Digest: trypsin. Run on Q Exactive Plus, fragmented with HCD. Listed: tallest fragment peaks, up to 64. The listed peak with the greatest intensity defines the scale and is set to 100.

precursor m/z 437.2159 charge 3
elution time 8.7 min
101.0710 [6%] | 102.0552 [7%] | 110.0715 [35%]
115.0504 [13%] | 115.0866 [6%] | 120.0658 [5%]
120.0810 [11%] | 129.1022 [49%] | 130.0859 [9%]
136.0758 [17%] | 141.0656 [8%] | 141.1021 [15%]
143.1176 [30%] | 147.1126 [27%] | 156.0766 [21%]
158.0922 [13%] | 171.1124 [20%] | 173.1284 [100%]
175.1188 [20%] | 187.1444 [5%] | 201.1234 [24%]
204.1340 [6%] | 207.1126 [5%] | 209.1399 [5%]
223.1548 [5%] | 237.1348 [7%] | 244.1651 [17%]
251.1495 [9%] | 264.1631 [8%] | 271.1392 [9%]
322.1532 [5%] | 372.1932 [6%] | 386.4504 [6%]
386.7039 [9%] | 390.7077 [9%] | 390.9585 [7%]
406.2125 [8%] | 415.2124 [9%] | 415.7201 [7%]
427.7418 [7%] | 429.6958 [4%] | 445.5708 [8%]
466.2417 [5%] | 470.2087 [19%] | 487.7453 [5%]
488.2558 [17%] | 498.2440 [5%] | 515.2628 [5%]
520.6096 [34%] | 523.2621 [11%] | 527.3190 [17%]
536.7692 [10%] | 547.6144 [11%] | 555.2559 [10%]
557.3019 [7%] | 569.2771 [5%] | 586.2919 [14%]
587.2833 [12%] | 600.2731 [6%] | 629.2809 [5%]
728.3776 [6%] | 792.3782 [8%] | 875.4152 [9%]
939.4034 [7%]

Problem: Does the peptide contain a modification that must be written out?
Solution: Yes, this peptide has oxidation on M5, a diglycine remnant of ubiquitin on K7 and oxidation on M9.

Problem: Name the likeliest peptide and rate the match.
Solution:
* SLAVM(+15.99)NK(+114.04)NM(+15.99)R (prob. 95%)

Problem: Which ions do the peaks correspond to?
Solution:
ion	m/z
a2	173.1284
b2	201.1234
y1	175.1188
y6^2+	470.2087
a3	244.1651
y1-NH3	158.0922
y8-CH4SO^2+	523.2621
y8^2+	555.2559
y6-CH4SO	875.4152
y5	792.3782
y6	939.4034
y5-CH4SO	728.3776
y2	322.1532